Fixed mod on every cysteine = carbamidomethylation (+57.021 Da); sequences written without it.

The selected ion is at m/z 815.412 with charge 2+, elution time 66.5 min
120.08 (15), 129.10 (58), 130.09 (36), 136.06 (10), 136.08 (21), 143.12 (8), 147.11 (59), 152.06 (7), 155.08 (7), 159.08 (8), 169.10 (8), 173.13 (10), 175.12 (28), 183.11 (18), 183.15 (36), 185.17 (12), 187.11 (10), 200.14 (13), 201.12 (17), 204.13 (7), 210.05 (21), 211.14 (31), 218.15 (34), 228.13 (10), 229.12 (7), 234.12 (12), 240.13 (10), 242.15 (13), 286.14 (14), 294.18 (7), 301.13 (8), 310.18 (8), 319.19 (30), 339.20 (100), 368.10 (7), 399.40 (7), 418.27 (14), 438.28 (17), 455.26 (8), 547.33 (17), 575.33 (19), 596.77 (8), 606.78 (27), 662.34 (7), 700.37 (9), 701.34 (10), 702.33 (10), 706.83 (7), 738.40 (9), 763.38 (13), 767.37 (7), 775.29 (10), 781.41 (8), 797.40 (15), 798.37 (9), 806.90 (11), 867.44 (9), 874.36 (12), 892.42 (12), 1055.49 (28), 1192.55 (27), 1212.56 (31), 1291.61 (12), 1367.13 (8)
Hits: {"PLQVHYETEDVTAK": "99%"}
Mods: none
Monoisotopic mass: 1628.8046 Da
Intensity explained: 69%
Backbone bonds with an ion: 11 of 13
Source protein: Calx-beta domain-containing protein (ncx-3, G5ECW0)
Residues: 501-514
Precursor neutral mass: 1628.809 Da
What each peak is:
  129.10 y1-H2O
  130.09 y1-NH3
  136.08 Imm-Y
  147.11 y1
  183.15 a2
  200.14 y2-H2O
  201.12 y2-NH3
  211.14 b2
  218.15 y2
  228.13 QV internal
  242.15 LQ internal
  301.13 HY internal
  319.19 y3
  339.20 b3
  418.27 y4
  438.28 b4
  547.33 a5
  575.33 b5
  596.77 y10++
  606.78 b10++
  662.34 y6
  701.34 y12-H2O++
  706.83 b12++
  738.40 b6
  763.38 y7
  806.90 precursor-NH3++
  867.44 b7
  892.42 y8
  1055.49 y9
  1192.55 y10
  1212.56 b10
  1291.61 y11

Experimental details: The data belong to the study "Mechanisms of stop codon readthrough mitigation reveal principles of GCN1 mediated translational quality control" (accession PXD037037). Species in the dataset: Caenorhabditis elegans and Homo sapiens. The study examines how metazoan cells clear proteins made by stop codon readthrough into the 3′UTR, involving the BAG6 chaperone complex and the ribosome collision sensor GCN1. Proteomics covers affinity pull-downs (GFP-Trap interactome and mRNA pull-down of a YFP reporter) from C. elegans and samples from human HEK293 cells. Digestion was done with trypsin. Data were collected with HCD fragmentation on Q Exactive HF.